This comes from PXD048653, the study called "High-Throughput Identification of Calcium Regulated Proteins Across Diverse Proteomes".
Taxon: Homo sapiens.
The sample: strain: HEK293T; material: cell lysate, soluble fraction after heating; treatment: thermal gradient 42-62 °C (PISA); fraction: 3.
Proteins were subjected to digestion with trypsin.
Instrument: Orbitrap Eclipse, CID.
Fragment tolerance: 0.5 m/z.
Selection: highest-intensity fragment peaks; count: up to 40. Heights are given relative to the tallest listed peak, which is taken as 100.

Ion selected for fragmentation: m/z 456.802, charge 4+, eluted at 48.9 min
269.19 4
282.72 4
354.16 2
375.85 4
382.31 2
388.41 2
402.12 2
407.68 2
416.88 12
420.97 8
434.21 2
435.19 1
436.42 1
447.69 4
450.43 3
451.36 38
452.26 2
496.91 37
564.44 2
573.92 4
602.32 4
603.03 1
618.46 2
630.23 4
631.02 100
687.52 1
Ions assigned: 282.72 [y2^2] | 416.88 [y6^2] | 451.36 [y1] | 452.26 [y1 13C] | 496.91 [b4^2] | 573.92 [b6^2] | 602.32 [b7^2] | 631.02 [b8^2]
Proposed peptide: [TMTpro]-K[TMTpro]GVVPGGGLK[TMTpro]
ID confidence: secure, 99%
Other possibilities: nothing close
Mods: a TMTpro tag on the N-terminus, a TMTpro tag on K1 and a TMTpro tag on K10
Elemental formula: C65[13C]21H149N15[15N]6O20
Calculated mass: 1823.1814 Da
Bond coverage: 5 of 9
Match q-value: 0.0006
Organism: Homo sapiens
Neutral mass: 1823.179 Da
Stretches of unproven order: K1-V4, P5-G6